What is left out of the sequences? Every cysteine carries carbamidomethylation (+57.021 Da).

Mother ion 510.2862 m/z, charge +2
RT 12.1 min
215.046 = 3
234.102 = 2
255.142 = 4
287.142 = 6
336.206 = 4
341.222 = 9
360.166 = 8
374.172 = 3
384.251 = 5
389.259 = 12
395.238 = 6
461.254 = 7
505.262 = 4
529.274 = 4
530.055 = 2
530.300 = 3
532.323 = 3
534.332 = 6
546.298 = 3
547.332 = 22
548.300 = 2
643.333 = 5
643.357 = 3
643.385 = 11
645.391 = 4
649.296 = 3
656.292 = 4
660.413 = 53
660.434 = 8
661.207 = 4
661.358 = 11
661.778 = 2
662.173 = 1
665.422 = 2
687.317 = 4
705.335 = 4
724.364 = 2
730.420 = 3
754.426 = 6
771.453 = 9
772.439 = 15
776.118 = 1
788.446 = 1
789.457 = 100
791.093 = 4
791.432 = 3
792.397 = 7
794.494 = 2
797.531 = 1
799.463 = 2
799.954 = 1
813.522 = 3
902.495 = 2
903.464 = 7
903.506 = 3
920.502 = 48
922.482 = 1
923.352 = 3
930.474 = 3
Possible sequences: {"VMELFRPK": 0.95}
Mods: none
Formula: C47H78N12O11S
Theoretical neutral mass: 1018.5634 Da
Bond coverage: 4 of 7
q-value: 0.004
Protein: DNA damage-binding protein 1 (Ddb1, Q3U1J4)
Protein positions: 63-70
Measured neutral mass: 1018.558 Da
Cleavage: one end was not made by the enzyme
Interpreted peaks:
215.046 = 3 (?)
234.102 = 2 (?)
255.142 = 4 (?)
287.142 = 6 (?)
336.206 = 4 (?)
341.222 = 9 (?)
360.166 = 8 (b3)
374.172 = 3 (internal MEL)
384.251 = 5 (?)
389.259 = 12 (?)
395.238 = 6 (y6++)
461.254 = 7 (?)
505.262 = 4 (?)
529.274 = 4 (?)
530.055 = 2 (?)
530.300 = 3 (y4-NH3)
532.323 = 3 (?)
534.332 = 6 (?)
546.298 = 3 (internal ELFR)
547.332 = 22 (y4)
548.300 = 2 (?)
643.333 = 5 (?)
643.357 = 3 (?)
643.385 = 11 (y5-NH3)
645.391 = 4 (?)
649.296 = 3 (?)
656.292 = 4 (?)
660.413 = 53 (y5)
660.434 = 8 (?)
661.207 = 4 (?)
661.358 = 11 (?)
661.778 = 2 (?)
662.173 = 1 (?)
665.422 = 2 (?)
687.317 = 4 (?)
705.335 = 4 (?)
724.364 = 2 (?)
730.420 = 3 (?)
754.426 = 6 (?)
771.453 = 9 (y6-H2O)
772.439 = 15 (y6-NH3)
776.118 = 1 (?)
788.446 = 1 (?)
789.457 = 100 (y6)
791.093 = 4 (?)
791.432 = 3 (?)
792.397 = 7 (?)
794.494 = 2 (?)
797.531 = 1 (?)
799.463 = 2 (?)
799.954 = 1 (?)
813.522 = 3 (?)
902.495 = 2 (y7-H2O)
903.464 = 7 (y7-NH3)
903.506 = 3 (?)
920.502 = 48 (y7)
922.482 = 1 (?)
923.352 = 3 (?)
930.474 = 3 (?)

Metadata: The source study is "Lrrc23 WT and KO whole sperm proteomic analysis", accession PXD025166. Biological source: Mus musculus. Conditions of this sample: material: sperm; genotype: Lrrc23 knockout; extract: urea lysate, trypsin digest. Proteins were cut into peptides with trypsin. Spectrometer: timsTOF Pro.